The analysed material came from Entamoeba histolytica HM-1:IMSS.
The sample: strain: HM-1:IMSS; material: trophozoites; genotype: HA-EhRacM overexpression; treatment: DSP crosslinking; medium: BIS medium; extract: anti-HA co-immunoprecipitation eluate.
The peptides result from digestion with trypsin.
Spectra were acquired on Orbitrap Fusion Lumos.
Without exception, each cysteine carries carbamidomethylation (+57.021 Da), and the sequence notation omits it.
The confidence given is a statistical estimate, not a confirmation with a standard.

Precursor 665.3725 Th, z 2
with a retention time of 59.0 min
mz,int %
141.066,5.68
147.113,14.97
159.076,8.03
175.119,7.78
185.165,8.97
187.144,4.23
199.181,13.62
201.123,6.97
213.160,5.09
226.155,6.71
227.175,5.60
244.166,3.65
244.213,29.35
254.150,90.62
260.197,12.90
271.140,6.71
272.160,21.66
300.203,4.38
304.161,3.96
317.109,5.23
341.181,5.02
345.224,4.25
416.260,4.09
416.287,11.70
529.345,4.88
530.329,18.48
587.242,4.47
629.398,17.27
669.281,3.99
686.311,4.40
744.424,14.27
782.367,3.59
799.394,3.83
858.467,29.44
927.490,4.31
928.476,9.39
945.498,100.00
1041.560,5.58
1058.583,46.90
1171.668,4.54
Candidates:
- GTILSNDVNGVIK	99%
PTMs: none | Theoretical neutral mass: 1328.7300 Da | Precursor error: +0.4 ppm | Matched intensity: 83% | Bonds covered: 10 of 12 | Neutral mass: 1328.730 Da | Order not shown by the fragments: G1-T2, G10-V11
What each peak is:
* 141.07 = b(2)-H2O
* 147.11 = y(1)
* 159.08 = b(2)
* 185.17 = VI-CO internal
* 199.18 = IL-CO internal
* 201.12 = LS internal
* 213.16 = VI internal
* 227.18 = IL internal
* 244.17 = a(3)
* 254.15 = b(3)-H2O
* 260.20 = y(2)
* 271.14 = VNG internal
* 272.16 = b(3)
* 317.11 = SND internal
* 416.29 = y(4)
* 530.33 = y(5)
* 629.40 = y(6)
* 744.42 = y(7)
* 858.47 = y(8)
* 927.49 = y(9)-H2O
* 928.48 = y(9)-NH3
* 945.50 = y(9)
* 1041.56 = y(10)-NH3
* 1058.58 = y(10)
* 1171.67 = y(11)